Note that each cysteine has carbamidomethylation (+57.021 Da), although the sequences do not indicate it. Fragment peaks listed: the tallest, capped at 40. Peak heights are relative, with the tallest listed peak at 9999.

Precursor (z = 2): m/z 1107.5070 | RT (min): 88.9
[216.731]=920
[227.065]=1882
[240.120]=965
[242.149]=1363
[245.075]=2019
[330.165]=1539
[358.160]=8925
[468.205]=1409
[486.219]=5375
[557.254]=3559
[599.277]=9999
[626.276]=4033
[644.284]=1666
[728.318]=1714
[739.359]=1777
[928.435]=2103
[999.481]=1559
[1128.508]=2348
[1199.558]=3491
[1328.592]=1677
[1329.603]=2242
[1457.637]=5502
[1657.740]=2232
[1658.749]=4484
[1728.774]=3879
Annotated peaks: 599.277 (y5), 728.318 (y6 +E), 928.435 (y8 +SL), 999.481 (y9 +A), 1128.508 (y10 +E), 1199.558 (y11 +A), 1328.592 (y12 +E), 1457.637 (y13 +E), 1657.740 (y15 +SL), 1728.774 (y16 +A), 245.075 (b2 +[+27.9949]-SE), 358.160 (b3 +L), 486.219 (b4 +Q), 557.254 (b5 +A), 644.284 (b6 +S), 227.065 (b2-H2O), 468.205 (b4-H2O), 626.276 (b6-H2O), 739.359 (b7-H2O), 330.165 (a3), 242.149 (int(LQ)), 1329.603 (y12 isotope)
Proposed peptides: {"[+27.9949]-SELQASLEEAEASLEHEEGK": "fairly confident, 90%"}
Modified residues: formylation on the N-terminus
Elemental formula: C91H144N24O40
Explained intensity: 92%
From protein: Myosin-4 (Myh4, Q5SX39)
Position in protein: 1542-1561
Species: Mus musculus

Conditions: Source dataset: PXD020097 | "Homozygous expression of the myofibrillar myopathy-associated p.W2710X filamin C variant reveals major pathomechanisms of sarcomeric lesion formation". Taxon: Mus musculus. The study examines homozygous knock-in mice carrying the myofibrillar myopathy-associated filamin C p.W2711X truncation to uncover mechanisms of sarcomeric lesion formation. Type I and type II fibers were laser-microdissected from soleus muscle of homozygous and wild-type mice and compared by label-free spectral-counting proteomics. Experimental condition: material: soleus muscle fiber sarcoplasm, laser-microdissected; extract: tryptic digest. Proteolysis: trypsin. The instrument in this experiment was Q Exactive.